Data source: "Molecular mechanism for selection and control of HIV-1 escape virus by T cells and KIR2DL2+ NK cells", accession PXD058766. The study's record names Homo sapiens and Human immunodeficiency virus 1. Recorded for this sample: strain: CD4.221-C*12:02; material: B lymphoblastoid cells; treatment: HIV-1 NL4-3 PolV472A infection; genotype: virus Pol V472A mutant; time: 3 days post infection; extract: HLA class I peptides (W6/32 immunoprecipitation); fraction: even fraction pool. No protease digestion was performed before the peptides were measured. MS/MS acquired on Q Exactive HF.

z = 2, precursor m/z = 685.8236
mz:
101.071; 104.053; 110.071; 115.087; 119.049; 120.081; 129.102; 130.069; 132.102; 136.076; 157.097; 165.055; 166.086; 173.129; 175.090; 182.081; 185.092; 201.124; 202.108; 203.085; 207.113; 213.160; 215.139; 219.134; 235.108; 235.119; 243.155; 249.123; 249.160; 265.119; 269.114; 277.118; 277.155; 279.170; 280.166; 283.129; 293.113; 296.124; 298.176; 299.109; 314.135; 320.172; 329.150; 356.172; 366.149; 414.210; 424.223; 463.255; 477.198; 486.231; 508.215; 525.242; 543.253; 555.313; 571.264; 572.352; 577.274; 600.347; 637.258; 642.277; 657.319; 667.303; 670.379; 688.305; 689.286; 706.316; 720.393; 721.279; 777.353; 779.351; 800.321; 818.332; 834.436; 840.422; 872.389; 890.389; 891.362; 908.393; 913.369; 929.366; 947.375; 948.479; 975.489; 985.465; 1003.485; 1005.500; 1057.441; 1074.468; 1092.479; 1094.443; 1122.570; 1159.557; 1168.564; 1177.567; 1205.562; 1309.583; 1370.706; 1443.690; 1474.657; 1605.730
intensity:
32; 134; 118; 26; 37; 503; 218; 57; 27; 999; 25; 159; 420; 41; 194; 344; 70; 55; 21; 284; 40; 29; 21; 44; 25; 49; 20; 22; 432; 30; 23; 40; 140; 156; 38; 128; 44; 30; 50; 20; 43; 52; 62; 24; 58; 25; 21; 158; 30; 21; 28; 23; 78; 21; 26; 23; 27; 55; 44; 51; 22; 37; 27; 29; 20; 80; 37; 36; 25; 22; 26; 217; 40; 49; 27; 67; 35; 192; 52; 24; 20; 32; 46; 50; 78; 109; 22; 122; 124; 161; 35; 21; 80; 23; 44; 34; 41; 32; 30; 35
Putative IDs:
#1 MAYGNNKEPSLF [0.99]
PTMs: none | Formula: C61H91N15O19S | Bonds covered: 9 of 11 | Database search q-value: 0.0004 | Protein match: Protein MON2 homolog (MON2, Q7Z3U7) | Species: Homo sapiens | Neutral mass: 1369.633 Da | Stretches of unproven order: M1-A2, P9-S10
Explained peaks: 166.086 -> y(1) | 279.170 -> y(2) | 463.255 -> y(4) | 720.393 -> y(6) | 834.436 -> y(7) | 948.479 -> y(8) | 1005.500 -> y(9) | 1168.564 -> y(10) | 203.085 -> b(2) | 366.149 -> b(3) | 779.351 -> b(7) | 908.393 -> b(8) | 1092.479 -> b(10) | 1205.562 -> b(11) | 890.389 -> b(8)-H2O | 891.362 -> b(8)-NH3 | 1074.468 -> b(10)-H2O | 175.090 -> a(2) | 1177.567 -> a(11) | 157.097 -> int PS-CO | 173.129 -> int SL-CO | 185.092 -> int PS | 201.124 -> int SL | 207.113 -> int AY-CO | 235.108 -> int AY | 280.166 -> int PSL-H2O | 296.124 -> int EPS-H2O | 298.176 -> int PSL | 314.135 -> int EPS | 414.210 -> int GNNK | 486.231 -> int NNKE | 104.053 -> Imm-M | 120.081 -> Imm-F | 136.076 -> Imm-Y
Likely interfering peptide: YLFEPHSGEEY [z=2] - 182.081 -> y(1) | 277.155 -> b(2) | 424.223 -> b(3) | 721.279 -> y(6) | 818.332 -> y(7) | 947.375 -> y(8) | 1094.443 -> y(9)